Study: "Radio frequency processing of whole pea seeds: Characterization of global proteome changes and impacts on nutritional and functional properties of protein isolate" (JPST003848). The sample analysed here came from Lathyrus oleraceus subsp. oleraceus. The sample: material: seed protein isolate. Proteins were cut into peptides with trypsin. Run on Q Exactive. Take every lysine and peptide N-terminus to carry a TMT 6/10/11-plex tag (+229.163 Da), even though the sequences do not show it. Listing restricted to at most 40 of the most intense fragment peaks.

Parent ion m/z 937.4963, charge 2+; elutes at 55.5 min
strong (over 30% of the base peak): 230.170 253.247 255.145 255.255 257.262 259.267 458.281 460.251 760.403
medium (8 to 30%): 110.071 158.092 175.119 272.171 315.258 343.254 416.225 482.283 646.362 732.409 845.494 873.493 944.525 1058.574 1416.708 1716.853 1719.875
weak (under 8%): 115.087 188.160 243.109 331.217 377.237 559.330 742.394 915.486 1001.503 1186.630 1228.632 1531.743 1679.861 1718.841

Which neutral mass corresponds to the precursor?
1872.978 Da. Working: subtract the proton mass 1.00728 from the m/z, then multiply by 2.

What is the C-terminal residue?
R, arginine.

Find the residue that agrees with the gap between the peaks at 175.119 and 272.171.
Observed difference: 97.052. Matching residue: proline (P). Residue mass: 97.053.

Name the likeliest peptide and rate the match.
LDTSNIANQLDSTPR
Estimated confidence: 99%
Close rivals: none in contention

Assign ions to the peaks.
158.09 is y1-NH3, 175.12 is y1, 230.17 is tag ion, 243.11 is NQ internal, 255.15 is y2-NH3, 272.17 is y2, 315.26 is a1, 343.25 is b1, 458.28 is b2, 460.25 is y4, 559.33 is b3, 646.36 is b4, 732.41 is a5, 742.39 is b5-H2O, 760.40 is b5, 845.49 is a6, 873.49 is b6, 944.53 is b7, 1001.50 is y9, 1058.57 is b8, 1186.63 is b9, 1228.63 is y11, 1416.71 is y13, 1531.74 is y14

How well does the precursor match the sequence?
We calculate m/z 937.4945, so the error is +1.9 ppm.